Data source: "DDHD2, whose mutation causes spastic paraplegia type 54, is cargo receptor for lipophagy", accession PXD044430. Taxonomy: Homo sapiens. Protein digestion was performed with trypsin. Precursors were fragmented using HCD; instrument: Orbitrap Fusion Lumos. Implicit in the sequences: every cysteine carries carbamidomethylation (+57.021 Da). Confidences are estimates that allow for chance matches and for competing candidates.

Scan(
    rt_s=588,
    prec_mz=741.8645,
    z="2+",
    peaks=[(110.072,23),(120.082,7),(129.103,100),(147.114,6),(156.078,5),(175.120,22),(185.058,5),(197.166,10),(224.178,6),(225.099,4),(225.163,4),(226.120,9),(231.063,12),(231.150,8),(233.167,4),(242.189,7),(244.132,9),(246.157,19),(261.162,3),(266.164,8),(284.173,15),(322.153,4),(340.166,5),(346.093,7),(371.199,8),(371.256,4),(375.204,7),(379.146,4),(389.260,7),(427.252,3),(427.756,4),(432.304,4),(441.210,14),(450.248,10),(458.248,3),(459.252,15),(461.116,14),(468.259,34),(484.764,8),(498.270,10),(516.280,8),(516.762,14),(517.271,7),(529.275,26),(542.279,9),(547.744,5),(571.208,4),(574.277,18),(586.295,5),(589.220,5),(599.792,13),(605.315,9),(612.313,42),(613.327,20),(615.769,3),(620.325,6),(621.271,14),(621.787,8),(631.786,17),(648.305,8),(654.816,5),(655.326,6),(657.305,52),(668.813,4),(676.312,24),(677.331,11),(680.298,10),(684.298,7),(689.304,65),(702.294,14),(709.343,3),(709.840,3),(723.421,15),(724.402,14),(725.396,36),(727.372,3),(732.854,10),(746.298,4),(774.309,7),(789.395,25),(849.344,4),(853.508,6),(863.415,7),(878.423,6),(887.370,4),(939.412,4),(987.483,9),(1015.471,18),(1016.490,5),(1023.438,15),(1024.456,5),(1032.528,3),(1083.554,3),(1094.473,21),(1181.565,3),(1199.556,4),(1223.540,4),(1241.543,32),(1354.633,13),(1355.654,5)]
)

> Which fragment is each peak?
147.114 (y(1) +K); 284.173 (y(2) +H); 468.259 (y(4) +PS); 605.315 (y(5) +H); 863.415 (y(7) +EE); 1023.438 (y(8) +C); 1094.473 (y(9) +A); 547.744 (y(9)^2+); 1241.543 (y(10) +F); 621.271 (y(10)^2+); 1354.633 (y(11) +L); 242.189 (b(2) +KL); 389.260 (b(3) +F); 620.325 (b(5) +AC); 878.423 (b(7) +EE); 1015.471 (b(8) +H); 1199.556 (b(10) +PS); 668.813 (b(11)^2+ +H); 129.103 (y(1)-H2O); 266.164 (y(2)-H2O); 450.248 (y(4)-H2O); 1223.540 (y(10)-H2O); 224.178 (b(2)-H2O); 225.163 (b(2)-NH3); 987.483 (a(8)); 732.854 (p-H2O^2+); 322.153 (internal HPS); 379.146 (internal FAC); 110.072 (imm(H)); 120.082 (imm(F))

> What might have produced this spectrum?
KLFACEEHPSHK (confidence 99%)

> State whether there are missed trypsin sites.
The sequence shows 1: after K1.

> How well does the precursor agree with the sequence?
Calculation gives m/z 741.8615, hence an error of +4.0 ppm.

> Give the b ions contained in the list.
b2, b3, b5, b7, b8, b10 and b11.

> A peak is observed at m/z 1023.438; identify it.
The peak at m/z 1023.438 is the ion y(8), which here means the last 8 residues (CEEHPSHK), charge 1+.